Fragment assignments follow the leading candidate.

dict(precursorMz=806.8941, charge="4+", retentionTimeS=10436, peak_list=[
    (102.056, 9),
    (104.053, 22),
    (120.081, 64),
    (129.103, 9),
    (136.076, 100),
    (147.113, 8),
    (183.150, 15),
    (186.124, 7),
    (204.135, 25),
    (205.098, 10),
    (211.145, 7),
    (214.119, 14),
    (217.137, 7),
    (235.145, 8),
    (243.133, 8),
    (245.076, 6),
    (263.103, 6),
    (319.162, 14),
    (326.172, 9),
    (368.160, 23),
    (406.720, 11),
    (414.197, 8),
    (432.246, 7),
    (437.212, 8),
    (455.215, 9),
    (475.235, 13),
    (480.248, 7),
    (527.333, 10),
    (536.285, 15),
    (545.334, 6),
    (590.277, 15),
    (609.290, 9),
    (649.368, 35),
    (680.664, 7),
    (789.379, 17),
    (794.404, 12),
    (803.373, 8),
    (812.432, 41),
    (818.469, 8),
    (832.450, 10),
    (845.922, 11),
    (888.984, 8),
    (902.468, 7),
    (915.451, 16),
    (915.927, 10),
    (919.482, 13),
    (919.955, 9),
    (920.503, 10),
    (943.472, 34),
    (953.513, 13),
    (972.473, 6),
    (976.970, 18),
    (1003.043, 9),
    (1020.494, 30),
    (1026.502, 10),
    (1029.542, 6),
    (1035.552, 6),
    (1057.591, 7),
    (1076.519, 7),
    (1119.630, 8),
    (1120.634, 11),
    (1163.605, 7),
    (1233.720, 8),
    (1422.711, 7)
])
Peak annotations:
imm. E	102.056
imm. M	104.053
imm. F	120.081
y1-H2O	129.103
imm. Y	136.076
y1	147.113
internal-PI-CO	183.150
y2-H2O	186.124
y2	204.135
internal-PI	211.145
internal-LE	243.133
internal-DE	245.076
internal-PID	326.172
b7²⁺	406.720
b4	437.212
internal-EPID	455.215
y4	480.248
b5	536.285
y5	609.290
b6	649.368
y16³⁺	680.664
y6	794.404
b7	812.432
b8	943.472
y16²⁺	1020.494
y8	1035.552
y9	1163.605
y11	1422.711
Proposed sequence: HGLEVIYMIEPIDEYC(cam)VQQLK(cam)EFEGK
Estimated confidence: 75%
Other candidates: -
Measured neutral mass: 3223.547 Da

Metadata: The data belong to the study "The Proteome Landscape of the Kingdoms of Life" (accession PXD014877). Sample details: organism: Gallus gallus; fraction: high-pH fraction 7. Proteins were cut into peptides with trypsin. Fragmentation by HCD; spectra measured on Q Exactive.